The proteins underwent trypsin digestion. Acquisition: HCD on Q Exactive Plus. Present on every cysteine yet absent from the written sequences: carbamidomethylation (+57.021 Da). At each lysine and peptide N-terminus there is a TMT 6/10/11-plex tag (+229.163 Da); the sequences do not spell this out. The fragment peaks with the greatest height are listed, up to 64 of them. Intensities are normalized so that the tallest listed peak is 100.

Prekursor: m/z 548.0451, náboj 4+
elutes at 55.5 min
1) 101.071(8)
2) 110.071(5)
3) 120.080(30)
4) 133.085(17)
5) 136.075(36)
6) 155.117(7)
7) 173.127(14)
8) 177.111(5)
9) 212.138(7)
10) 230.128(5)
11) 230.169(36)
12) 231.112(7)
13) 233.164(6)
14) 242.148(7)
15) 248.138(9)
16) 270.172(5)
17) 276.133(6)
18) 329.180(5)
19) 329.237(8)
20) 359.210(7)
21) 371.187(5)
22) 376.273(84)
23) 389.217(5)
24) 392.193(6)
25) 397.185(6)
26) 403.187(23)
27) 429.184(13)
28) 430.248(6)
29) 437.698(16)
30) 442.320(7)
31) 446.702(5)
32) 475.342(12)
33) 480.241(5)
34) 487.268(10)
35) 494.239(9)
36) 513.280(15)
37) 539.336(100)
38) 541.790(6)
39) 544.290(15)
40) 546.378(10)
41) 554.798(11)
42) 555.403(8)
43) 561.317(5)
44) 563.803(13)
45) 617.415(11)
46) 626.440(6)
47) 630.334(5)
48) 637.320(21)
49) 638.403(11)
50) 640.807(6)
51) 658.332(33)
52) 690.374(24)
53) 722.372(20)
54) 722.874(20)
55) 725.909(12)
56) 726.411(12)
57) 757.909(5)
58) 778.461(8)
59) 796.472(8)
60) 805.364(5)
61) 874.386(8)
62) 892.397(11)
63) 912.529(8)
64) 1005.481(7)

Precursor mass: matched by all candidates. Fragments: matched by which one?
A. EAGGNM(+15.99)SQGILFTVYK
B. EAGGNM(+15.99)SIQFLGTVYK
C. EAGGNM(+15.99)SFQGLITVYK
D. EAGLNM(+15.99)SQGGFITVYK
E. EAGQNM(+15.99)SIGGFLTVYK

B.

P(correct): 0.99
Fragment ions: 539.336 y2, 376.273 y1, 230.169 intact tag, 136.075 immonium Y, 658.332 b5, 120.080 immonium F, 544.290 b4, 892.397 b7, 638.403 y3, 487.268 b3, 248.138 internal QF-CO, 101.071 immonium Q, 874.386 b7-H2O, 778.461 y5-H2O, 796.472 y5, 242.148 internal IQ, 359.210 b1, 1005.481 b8, 430.248 b2, 276.133 internal QF, 757.909 y11-NH3++, 329.180 internal SIQ, 389.217 internal IQF, 630.334 a5, 805.364 b6, 270.172 y2++